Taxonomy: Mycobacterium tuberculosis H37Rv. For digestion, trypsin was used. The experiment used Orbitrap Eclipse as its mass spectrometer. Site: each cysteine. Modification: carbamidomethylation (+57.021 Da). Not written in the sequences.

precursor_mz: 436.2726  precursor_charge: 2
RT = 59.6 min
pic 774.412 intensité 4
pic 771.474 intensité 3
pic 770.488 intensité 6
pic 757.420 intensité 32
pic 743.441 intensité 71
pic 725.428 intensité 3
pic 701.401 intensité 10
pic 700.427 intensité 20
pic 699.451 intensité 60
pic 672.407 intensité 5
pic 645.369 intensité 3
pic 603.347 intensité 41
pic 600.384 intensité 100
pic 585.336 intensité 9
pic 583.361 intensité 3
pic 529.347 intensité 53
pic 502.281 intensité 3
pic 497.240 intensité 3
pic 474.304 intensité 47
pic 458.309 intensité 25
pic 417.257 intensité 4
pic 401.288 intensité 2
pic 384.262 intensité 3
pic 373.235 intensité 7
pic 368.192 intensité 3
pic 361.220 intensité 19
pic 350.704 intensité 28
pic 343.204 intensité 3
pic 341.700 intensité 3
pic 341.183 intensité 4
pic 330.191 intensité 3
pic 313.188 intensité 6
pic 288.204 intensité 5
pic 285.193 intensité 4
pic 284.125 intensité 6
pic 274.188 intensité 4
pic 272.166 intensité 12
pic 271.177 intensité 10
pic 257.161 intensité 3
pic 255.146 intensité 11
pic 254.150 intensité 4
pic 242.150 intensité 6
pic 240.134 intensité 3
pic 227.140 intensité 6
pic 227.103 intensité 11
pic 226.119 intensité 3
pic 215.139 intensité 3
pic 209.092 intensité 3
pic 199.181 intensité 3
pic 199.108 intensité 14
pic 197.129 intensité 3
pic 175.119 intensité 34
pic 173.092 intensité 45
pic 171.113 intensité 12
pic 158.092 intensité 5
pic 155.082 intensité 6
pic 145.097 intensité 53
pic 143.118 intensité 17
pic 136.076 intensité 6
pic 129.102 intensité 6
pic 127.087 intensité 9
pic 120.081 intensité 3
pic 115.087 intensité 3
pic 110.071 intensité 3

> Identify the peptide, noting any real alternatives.
TAVAAGILR
Posterior probability: 0.99

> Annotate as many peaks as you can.
a2 145.097, b2-H2O 155.082, y1-NH3 158.092, b2 173.092, y1 175.119, AVA internal 242.150, b3-H2O 254.150, y2-NH3 271.177, y2 288.204, AVAA internal 313.188, y3-NH3 384.262, y3 401.288, y4 458.309, y5 529.347, y6-NH3 583.361, y6 600.384, y7 699.451, y8 770.488
Probable co-eluting peptide: LGPELSVR, charge 2, m/z 435.76; its peaks: b2 171.113, y2 274.188, y3 361.220, y4 474.304, y5 603.347, y7 757.420